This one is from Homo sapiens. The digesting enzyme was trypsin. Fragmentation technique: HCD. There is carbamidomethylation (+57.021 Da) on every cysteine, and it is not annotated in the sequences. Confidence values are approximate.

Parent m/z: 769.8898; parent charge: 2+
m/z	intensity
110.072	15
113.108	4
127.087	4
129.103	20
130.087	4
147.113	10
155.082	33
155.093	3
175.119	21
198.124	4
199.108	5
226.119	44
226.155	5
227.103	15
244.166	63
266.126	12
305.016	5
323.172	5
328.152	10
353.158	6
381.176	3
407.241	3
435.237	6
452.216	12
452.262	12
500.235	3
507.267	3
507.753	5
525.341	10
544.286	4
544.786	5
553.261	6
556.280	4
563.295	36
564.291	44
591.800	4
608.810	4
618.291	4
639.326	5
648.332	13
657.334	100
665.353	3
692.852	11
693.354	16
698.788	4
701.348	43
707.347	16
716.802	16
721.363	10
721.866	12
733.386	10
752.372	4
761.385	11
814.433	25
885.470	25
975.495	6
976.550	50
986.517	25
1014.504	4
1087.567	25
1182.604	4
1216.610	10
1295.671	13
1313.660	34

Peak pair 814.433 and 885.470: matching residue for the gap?
A residue mass of 71.037, that of alanine (A), matches the observed gap of 71.037.

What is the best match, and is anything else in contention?
  PGAPETTALHGGFQR | almost certain

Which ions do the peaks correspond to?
[(110.072, "immonium H"), (127.087, "a2"), (155.082, "b2"), (175.119, "y1"), (198.124, "a3"), (199.108, "int. PE-CO"), (226.119, "b3"), (227.103, "int. PE"), (323.172, "b4"), (328.152, "int. PET"), (452.216, "b5"), (500.235, "int. PETTA"), (507.267, "y4"), (507.753, "b11-H2O^2+"), (544.286, "y10^2+"), (544.786, "y10^2+ isotope"), (553.261, "b6"), (564.291, "y5"), (608.810, "y11^2+"), (648.332, "y12-H2O^2+"), (657.334, "y12^2+"), (692.852, "y13^2+"), (693.354, "y13^2+ isotope"), (701.348, "y6"), (721.363, "y14^2+"), (721.866, "y14^2+ isotope"), (814.433, "y7"), (885.470, "y8"), (975.495, "b10"), (986.517, "y9"), (1014.504, "b11-H2O"), (1087.567, "y10"), (1216.610, "y11"), (1313.660, "y12")]